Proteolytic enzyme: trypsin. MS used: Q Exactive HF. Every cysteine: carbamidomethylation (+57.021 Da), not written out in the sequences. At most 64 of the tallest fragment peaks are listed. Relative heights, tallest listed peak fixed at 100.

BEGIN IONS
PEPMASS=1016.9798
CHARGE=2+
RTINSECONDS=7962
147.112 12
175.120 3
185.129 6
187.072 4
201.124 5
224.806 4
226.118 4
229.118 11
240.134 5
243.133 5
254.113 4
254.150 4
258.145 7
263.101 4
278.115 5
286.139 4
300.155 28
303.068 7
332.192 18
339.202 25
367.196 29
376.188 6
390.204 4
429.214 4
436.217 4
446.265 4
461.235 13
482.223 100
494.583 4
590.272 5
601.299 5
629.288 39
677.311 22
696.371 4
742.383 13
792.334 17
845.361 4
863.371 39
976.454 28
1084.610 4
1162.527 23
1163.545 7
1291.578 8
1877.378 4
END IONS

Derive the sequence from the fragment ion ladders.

Given a precursor m/z of 1016.9798 and a charge of 2+, the neutral mass equals 2031.945 Da.

y ladder (C-terminus first), start = water + proton (19.018):
y1 147.112: +128.094 = K
y3 332.192: +185.080 = a gap consistent with A + N, or G + Q
y4 461.235: +129.043 = E
y5 590.272: +129.037 = E
y6 677.311: +87.039 = S
y7 792.334: +115.023 = D
y8 863.371: +71.037 = A
y9 976.454: +113.083 = L/I
y10 1162.527: +186.073 = W
y11 1291.578: +129.051 = E
Taking the last y ion from MH+ leaves 741.37 = a stretch of undetermined residues

We read the b series from the N-terminus, starting from a proton (1.007):
b(n) 254.113: +253.106 = a stretch of undetermined residues
b(n) 367.196: +113.083 = L/I
b(n) 482.223: +115.027 = D
b(n) 629.288: +147.065 = F

From b 629.288, y 1291.578 and the neutral mass: 113.09 = L/I

Partial sequence: [253.106 Da]LDFLEWLADSEE[185.080 Da]K. Read L as L or I.

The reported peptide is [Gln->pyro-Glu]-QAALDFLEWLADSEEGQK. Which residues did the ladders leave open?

- [Gln->pyro-Glu]-QAA: calculated 253.106, observed 253.106
- GQ: calculated 185.080, observed 185.080
The peptide's calculated mass is 2031.943 Da.

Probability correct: 99%
Identified fragments: y1 (147.112), internal AL (185.129), internal AD (187.072), internal LD-CO (201.124), a3 (226.118), internal LD (229.118), internal LE (243.133), b3 (254.113), y2-NH3 (258.145), internal DF (263.101), internal ALD (300.155), y3 (332.192), a4 (339.202), b4 (367.196), internal LDF (376.188), internal FLE (390.204), internal LEW (429.214), y4 (461.235), b5 (482.223), y5 (590.272), a6 (601.299), b6 (629.288), y6 (677.311), y7 (792.334), y8-H2O (845.361), y8 (863.371), y9 (976.454), y10 (1162.527), y11 (1291.578)